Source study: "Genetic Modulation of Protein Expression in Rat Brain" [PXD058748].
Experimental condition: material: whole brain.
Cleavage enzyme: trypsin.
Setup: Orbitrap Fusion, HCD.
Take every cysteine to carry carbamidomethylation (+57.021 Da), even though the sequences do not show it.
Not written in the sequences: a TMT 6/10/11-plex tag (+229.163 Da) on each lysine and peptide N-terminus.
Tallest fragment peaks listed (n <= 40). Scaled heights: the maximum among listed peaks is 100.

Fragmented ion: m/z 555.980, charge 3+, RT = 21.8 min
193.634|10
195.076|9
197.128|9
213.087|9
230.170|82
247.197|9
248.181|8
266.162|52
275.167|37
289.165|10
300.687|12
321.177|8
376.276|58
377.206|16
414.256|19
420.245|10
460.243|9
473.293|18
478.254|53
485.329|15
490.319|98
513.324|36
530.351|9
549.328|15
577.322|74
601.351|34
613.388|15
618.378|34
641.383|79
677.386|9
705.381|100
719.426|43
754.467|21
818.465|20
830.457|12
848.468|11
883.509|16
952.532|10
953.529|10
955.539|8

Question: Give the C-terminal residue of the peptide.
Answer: K = lysine.

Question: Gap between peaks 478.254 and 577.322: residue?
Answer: The peaks are 99.068 apart, matching valine (V) with residue mass 99.068.

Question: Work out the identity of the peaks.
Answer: 376.276 (y1); 490.319 (y2); 618.378 (y3); 719.426 (y4); 848.468 (y5); 377.206 (b1); 478.254 (b2); 577.322 (b3); 705.381 (b4); 818.465 (b5); 473.293 (y2-NH3); 601.351 (y3-NH3); 830.457 (y5-H2O); 414.256 (b2-CH4SO); 460.243 (b2-H2O); 513.324 (b3-CH4SO); 641.383 (b4-CH4SO); 754.467 (b5-CH4SO); 883.509 (b6-CH4SO); 549.328 (a3); 677.386 (a4); 230.170 (tag ion)

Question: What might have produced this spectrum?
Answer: M[+15.9949]TVQLETQNK
Reliability: very high

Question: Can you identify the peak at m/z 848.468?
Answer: At m/z 848.468: y5, corresponding to the last 5 residues (ETQNK), charge 1+.

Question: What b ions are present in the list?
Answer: b1, b2, b3, b4 and b5.

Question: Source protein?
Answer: Biliverdin reductase A (Blvra, P46844), residues 200 to 209.

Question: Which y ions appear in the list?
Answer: y1, y2, y3, y4 and y5.